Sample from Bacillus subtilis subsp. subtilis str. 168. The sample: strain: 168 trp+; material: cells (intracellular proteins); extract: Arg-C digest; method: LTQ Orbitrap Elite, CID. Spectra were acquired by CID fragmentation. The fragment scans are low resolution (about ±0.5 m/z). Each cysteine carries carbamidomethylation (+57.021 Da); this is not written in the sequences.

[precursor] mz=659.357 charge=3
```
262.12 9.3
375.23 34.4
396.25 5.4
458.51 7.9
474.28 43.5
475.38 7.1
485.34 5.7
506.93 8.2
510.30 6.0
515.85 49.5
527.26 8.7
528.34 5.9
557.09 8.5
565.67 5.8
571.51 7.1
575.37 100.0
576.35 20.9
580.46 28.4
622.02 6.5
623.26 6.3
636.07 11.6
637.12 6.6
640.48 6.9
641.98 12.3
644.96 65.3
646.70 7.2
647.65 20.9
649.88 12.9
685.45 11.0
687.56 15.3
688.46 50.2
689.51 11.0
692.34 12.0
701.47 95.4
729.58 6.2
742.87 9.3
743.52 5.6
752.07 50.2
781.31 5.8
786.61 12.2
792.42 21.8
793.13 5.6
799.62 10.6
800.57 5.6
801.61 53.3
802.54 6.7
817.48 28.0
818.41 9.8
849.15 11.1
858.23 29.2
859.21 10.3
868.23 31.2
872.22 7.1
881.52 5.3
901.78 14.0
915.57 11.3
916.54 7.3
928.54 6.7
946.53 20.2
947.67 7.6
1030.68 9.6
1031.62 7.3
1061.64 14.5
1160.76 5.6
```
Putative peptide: LKKDSLTEDEELTVLSR
Confidence: very strong
PTMs: none
Molecular formula: C84H146N22O32
Calculated monoisotopic mass: 1975.0474 Da
Share of listed intensity explained: 81%
Cleavages seen: 13 of 16
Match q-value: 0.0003
Protein: Uncharacterized protein YqeY (yqeY, P54464)
Residues: 40-56
Species: Bacillus subtilis
Assigned peaks: y2 (262.12), y3 (375.23), b8^2+ (458.51), y4 (474.28), y4 isotope (475.38), b4 (485.34), b9-H2O^2+ (506.93), b9^2+ (515.85), y5 (575.37), y5 isotope (576.35), b10^2+ (580.46), b11-H2O^2+ (636.07), b11^2+ (644.96), b6 (685.45), y6 (688.46), y6 isotope (689.51), b12-H2O^2+ (692.34), b12^2+ (701.47), b13-H2O^2+ (742.87), b13^2+ (752.07), b7 (786.61), b14-H2O^2+ (792.42), b14^2+ (801.61), y7 (817.48), y7 isotope (818.41), b15-H2O^2+ (849.15), b15^2+ (858.23), y15^2+ (868.23), b16^2+ (901.78), b8 (915.57), b8 isotope (916.54), y8-H2O (928.54), y8 (946.53), y8 isotope (947.67), b9 (1030.68), b9 isotope (1031.62), y9 (1061.64)